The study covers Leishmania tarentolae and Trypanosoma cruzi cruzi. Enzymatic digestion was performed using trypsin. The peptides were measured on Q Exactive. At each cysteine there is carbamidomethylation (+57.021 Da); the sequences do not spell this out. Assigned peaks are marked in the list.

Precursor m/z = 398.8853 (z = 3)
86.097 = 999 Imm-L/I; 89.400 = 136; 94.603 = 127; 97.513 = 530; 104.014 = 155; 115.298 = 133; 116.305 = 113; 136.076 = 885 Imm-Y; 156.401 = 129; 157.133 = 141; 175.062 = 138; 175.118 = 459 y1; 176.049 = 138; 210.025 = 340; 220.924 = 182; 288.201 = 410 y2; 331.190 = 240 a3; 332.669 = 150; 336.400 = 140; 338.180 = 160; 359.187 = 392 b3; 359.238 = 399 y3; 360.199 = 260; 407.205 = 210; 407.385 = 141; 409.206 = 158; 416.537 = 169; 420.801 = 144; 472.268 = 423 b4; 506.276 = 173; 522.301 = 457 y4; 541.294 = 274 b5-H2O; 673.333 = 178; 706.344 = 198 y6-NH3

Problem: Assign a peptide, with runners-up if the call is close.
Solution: RMALSNYALR
Match confidence: 99%

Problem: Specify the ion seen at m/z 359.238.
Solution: m/z 359.238 is labelled y3, which refers to the last 3 residues (ALR), charge 1+.

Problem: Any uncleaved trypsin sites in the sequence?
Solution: 1, namely after R1.

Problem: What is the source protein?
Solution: Ribosomal protein L9 domain-containing protein (ECC02_000778, A0A7J6YHQ6, Trypanosoma cruzi), residues 171 to 180 (not unique: other genes encoding it, 1).